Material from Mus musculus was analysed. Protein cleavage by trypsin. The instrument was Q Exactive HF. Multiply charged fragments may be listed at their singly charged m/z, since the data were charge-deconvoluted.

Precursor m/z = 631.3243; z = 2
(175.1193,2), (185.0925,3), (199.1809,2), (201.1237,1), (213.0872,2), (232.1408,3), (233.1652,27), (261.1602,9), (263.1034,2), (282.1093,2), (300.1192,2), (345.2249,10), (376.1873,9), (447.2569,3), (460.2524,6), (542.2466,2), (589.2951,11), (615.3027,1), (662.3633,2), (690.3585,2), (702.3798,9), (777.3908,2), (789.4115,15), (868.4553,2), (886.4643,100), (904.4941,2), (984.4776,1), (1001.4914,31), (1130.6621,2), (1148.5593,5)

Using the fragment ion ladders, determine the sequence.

For the precursor at m/z 631.3243 in charge state 2+, the neutral mass is 1260.634 Da.

y series read C-terminus first; origin at water plus a proton (19.018):
y1 175.1193: +156.1015 = R
y2 232.1408: +57.0215 = G
y3 345.2249: +113.0841 = L/I
y4 460.2524: +115.0275 = D
y5 589.2951: +129.0427 = E
y6 702.3798: +113.0847 = L/I
y7 789.4115: +87.0317 = S
y8 886.4643: +97.0528 = P
y9 1001.4914: +115.0271 = D
y10 1148.5593: +147.0679 = F
Between the last y ion and the whole peptide (MH+): 113.08 = L/I

b series read N-terminus first; origin at a proton (1.007):
b2 261.1602: +260.1529 = possibly F + L/I
b3 376.1873: +115.0271 = D

The sequence assigned to this spectrum is LFDPSLEDIGR, and its computed mass is 1260.635 Da. Telling L from I takes more than these masses.

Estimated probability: 0.99
Matched peaks: 175.1193 y1+, 185.0925 PS internal, 201.1237 SL internal, 213.0872 DP internal, 232.1408 y2+, 233.1652 a2+, 261.1602 b2+, 263.1034 FD internal, 282.1093 DPS-H2O internal, 300.1192 DPS internal, 345.2249 y3+, 376.1873 b3+, 460.2524 y4+, 542.2466 PSLED internal, 589.2951 y5+, 702.3798 y6+, 789.4115 y7+, 868.4553 y8-H2O+, 886.4643 y8+, 1001.4914 y9+, 1148.5593 y10+